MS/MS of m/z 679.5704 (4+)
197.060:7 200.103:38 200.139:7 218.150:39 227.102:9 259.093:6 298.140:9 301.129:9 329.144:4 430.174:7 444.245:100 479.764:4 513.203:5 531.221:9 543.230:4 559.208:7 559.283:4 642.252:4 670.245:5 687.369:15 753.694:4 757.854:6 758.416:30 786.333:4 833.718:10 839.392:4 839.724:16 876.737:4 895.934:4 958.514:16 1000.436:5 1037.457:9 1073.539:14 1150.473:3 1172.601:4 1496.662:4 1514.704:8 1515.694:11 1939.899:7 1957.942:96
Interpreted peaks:
y_2 218.150
y_4 444.245
y_5 559.283
y_6 687.369
y_7 758.416
y_9 958.514
y_9++ 479.764
y_10 1073.539
y_11 1172.601
y_18 1957.942
y_22+++ 839.392
b_2 200.103
b_3 329.144
y_2-H2O 200.139
b_11-NH3++ 642.252
int PE 227.102
int EE 259.093
int PEA 298.140
int YH 301.129
int EYH 430.174
Peptide call: AQEEYHPAVC[Carbamidomethyl]DKDVDSIAKDPEAK (good)
Calculated monoisotopic mass: 2714.2494 Da | Matched intensity: 76% | Backbone bonds with an ion: 11 of 23

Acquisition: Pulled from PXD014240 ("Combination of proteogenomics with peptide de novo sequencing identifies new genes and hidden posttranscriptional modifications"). Source species: Sordaria macrospora. Sample details: strain: R19027 (wild type); genotype: wild type; genome: PRJNA391581; material: mycelium; time: 7 days; medium: BMM liquid medium; method: trypsin digestion, pH 8. Enzymatic digestion was performed using trypsin.